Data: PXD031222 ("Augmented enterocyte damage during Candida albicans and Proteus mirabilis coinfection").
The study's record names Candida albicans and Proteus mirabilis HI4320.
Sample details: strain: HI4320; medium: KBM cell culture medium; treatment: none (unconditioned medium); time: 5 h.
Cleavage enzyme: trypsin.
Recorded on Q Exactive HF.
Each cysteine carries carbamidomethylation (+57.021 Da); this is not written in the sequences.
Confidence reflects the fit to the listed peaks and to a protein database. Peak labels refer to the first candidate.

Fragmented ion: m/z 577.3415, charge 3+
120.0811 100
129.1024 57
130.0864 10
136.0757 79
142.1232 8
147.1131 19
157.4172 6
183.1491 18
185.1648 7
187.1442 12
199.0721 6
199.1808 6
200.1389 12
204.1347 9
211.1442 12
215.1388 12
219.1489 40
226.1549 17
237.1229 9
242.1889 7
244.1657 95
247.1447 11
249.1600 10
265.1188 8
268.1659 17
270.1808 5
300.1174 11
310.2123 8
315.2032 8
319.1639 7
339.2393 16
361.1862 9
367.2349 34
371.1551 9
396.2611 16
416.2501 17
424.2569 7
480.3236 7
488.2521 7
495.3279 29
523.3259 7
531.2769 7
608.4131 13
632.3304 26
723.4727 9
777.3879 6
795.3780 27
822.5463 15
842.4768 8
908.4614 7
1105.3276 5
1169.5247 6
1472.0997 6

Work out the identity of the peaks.
147.1131 [y1+ +K] | 244.1657 [y2+ +P] | 315.2032 [y3+ +A] | 416.2501 [y4+ +T] | 531.2769 [y5+ +D] | 632.3304 [y6+ +T] | 795.3780 [y7+ +Y] | 908.4614 [y8+ +I] | 215.1388 [b2+ +LT] | 723.4727 [b7+] | 822.5463 [b8+ +V] | 129.1024 [y1-H2O+] | 130.0864 [y1-NH3+] | 226.1549 [y2-H2O+] | 777.3879 [y7-H2O+] | 310.2123 [b3-H2O+] | 187.1442 [a2+] | 268.1659 [int(PLG)] | 270.1808 [int(LGV)] | 339.2393 [int(IKP)] | 367.2349 [int(PLGV)] | 396.2611 [int(KPLG)] | 136.0757 [Imm-Y]

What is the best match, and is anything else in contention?
LTIKPLGVIYTDTAPK
How sure: 0.99

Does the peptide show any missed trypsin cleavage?
The peptide contains none.

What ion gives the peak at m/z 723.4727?
Peak m/z 723.4727 -> b7+: the first 7 residues (LTIKPLG), charge 1+.